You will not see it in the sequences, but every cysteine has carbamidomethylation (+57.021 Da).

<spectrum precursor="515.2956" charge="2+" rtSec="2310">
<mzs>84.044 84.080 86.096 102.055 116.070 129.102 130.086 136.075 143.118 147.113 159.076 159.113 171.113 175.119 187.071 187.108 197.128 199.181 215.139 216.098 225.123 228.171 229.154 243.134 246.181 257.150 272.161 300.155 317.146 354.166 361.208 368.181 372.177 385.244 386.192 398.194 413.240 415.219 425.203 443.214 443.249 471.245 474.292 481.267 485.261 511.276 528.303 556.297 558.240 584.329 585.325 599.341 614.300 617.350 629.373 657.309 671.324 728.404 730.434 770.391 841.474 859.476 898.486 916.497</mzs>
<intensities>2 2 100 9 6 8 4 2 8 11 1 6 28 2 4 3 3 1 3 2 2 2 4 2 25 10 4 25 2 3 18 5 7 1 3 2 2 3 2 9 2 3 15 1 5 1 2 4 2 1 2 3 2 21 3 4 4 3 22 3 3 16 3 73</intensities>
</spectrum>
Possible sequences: {"IGELE(+14.02)IDVK": "90%"}
PTMs: methylation on E5
Formula: C46H80N10O16
Theoretical neutral mass: 1028.5754 Da
Precursor mass error: +1.2 ppm
Observed mass: 1028.577 Da
Order not fixed by the main ion series: none
Annotation: 84.044 is immonium E-H2O, 84.080 is immonium K-NH3, 86.096 is immonium L/I, 102.055 is immonium E, 129.102 is y1-H2O, 130.086 is y1-NH3, 143.118 is a2, 147.113 is y1, 159.076 is GE-CO internal, 171.113 is b2, 187.071 is GE internal, 215.139 is EL-CO internal, 225.123 is EL-H2O internal, 228.171 is y2-H2O, 229.154 is y2-NH3, 243.134 is EL internal, 246.181 is y2, 257.150 is LE(+14.02) internal, 272.161 is a3, 300.155 is b3, 354.166 is E(+14.02)ID-H2O internal, 361.208 is y3, 368.181 is ELE(+14.02)-H2O internal, 372.177 is E(+14.02)ID internal, 385.244 is a4, 386.192 is ELE(+14.02) internal, 413.240 is b4, 443.214 is GELE(+14.02) internal, 471.245 is E(+14.02)IDV internal, 474.292 is y4, 485.261 is LE(+14.02)ID internal, 528.303 is a5, 556.297 is b5, 599.341 is y5-H2O, 617.350 is y5, 730.434 is y6, 841.474 is y7-H2O, 859.476 is y7, 898.486 is y8-H2O, 916.497 is y8

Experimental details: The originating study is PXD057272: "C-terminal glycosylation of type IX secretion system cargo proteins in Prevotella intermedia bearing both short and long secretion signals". Sample species: Prevotella intermedia ATCC 25611 = DSM 20706. Sample details: strain: ATCC 25611; medium: brain-heart infusion and tryptic soy broth with hemin, vitamin K and cysteine; time: 24 h growth. The proteins underwent trypsin digestion. For these measurements the instrument was Orbitrap Fusion Lumos.